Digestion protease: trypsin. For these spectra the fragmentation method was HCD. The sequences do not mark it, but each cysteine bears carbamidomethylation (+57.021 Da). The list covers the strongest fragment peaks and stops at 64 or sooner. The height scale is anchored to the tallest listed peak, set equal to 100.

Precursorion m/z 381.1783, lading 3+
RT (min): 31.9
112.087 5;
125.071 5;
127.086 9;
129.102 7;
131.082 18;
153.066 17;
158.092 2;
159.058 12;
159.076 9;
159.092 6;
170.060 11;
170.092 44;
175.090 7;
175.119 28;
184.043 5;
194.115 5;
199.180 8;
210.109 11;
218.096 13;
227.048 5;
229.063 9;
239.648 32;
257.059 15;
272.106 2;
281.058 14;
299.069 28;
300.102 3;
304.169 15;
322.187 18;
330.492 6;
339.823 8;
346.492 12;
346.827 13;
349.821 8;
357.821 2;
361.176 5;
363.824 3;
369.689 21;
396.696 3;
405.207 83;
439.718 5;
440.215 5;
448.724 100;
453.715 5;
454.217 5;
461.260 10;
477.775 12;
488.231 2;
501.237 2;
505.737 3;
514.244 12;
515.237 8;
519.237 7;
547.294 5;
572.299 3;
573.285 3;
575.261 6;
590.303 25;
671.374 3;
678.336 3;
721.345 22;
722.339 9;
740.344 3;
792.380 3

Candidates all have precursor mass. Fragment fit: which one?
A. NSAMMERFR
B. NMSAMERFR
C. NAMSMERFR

Pick B, NMSAMERFR.

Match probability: 0.99
Peak assignments: 112.087 imm. R-NH3 | 131.082 int(SA-CO) | 158.092 y1-NH3 | 159.076 int(SA) | 175.119 y1 | 218.096 a2 | 229.063 b2-NH3 | 239.648 y3++ | 304.169 y4++ | 322.187 y2 | 361.176 y5-NH3++ | 369.689 y5++ | 396.696 y6-NH3++ | 405.207 y6++ | 439.718 y7-H2O++ | 440.215 y7-H2O++ M+1 | 448.724 y7++ | 461.260 y3-NH3 | 488.231 int(AMER) | 514.244 y8++ | 590.303 y4-NH3 | 721.345 y5-NH3 | 792.380 y6-NH3